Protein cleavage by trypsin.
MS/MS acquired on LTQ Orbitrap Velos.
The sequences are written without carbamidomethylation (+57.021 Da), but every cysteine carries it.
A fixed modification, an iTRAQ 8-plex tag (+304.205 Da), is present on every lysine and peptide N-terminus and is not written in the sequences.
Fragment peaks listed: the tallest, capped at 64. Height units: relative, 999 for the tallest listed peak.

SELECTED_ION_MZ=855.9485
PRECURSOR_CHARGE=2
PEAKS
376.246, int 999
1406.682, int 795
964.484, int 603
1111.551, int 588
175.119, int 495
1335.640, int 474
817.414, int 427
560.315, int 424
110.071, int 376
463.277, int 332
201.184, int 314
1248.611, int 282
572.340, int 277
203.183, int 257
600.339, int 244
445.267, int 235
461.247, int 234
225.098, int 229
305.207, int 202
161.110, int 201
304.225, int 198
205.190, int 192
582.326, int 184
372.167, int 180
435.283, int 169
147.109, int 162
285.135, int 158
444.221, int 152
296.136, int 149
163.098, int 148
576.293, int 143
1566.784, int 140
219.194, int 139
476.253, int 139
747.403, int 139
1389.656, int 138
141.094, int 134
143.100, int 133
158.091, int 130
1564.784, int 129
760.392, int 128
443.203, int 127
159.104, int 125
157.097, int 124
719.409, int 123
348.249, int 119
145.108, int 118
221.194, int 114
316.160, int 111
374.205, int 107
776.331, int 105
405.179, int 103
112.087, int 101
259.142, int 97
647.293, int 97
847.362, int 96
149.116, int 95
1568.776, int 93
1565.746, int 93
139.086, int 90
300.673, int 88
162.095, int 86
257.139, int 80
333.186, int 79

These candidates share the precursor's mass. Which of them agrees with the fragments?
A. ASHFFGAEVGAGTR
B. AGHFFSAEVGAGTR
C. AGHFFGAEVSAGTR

Option A. Looking at matched b and y ions, we get 15 for A, 8 for B and 4 for C.

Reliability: 0.99
Fragment ions: 376.246 b1; 964.484 y10; 1111.551 y11; 175.119 y1; 1335.640 y13; 817.414 y9; 560.315 y6; 110.071 imm H; 463.277 b2; 1248.611 y12; 572.340 a3; 600.339 b3; 445.267 b2-H2O; 461.247 y5; 225.098 SH internal; 582.326 b3-H2O; 372.167 SHF internal; 435.283 a2; 285.135 HF internal; 444.221 y5-NH3; 576.293 b8(2+); 747.403 b4; 158.091 y1-NH3; 760.392 y8; 157.097 VG internal; 719.409 a4; 348.249 a1; 316.160 y3-NH3; 405.179 FGAE internal; 112.087 imm R-NH3; 259.142 y2-NH3; 257.139 HF-CO internal; 333.186 y3